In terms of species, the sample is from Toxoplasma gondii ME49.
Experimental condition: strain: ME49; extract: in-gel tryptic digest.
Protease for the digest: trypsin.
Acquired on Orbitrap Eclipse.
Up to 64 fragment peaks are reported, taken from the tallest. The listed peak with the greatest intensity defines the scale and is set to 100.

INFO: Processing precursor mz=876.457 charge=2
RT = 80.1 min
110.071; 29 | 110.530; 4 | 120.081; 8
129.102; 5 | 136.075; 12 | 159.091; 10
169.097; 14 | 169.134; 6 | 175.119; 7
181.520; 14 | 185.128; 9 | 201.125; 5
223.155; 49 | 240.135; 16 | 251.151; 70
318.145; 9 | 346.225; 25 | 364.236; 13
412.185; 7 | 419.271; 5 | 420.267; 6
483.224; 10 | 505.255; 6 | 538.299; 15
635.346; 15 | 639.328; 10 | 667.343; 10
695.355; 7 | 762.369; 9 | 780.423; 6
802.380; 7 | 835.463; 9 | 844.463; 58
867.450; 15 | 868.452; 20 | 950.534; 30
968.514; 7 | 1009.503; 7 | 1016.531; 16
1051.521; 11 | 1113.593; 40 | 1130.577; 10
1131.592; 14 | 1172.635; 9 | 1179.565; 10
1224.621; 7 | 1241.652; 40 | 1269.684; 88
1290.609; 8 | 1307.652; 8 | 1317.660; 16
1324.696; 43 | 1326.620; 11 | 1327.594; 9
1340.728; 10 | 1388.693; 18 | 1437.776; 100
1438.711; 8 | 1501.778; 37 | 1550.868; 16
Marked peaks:
- y12-CH4SO, 1437.776
- b2, 251.151
- prec-CH4SO²⁺, 844.463
- a2, 223.155
- y11-CH4SO, 1324.696
- y9, 1113.593
- y10, 1241.652
- y12, 1501.778
- y8, 950.534
- imm H, 110.071
- b3-H2O, 346.225
- y11, 1388.693
- y13-CH4SO, 1550.868
- y4, 538.299
- prec-H2O²⁺, 867.450
- b3, 364.236
- imm Y, 136.075
- b5, 639.328
- y5, 667.343
- y1, 175.119
- y10-NH3, 1224.621
- y6, 780.423
- internal VT, 201.125
Putative peptide: HLLM(+15.99)QYGLIEYVTR (good)
PTMs: oxidation on M4
Calculated mass: 1750.9076 Da
Share of listed intensity explained: 60%
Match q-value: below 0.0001
Taxon: Toxoplasma gondii
Order not shown by the fragments: H1-L2, G7-L8, Y11-T13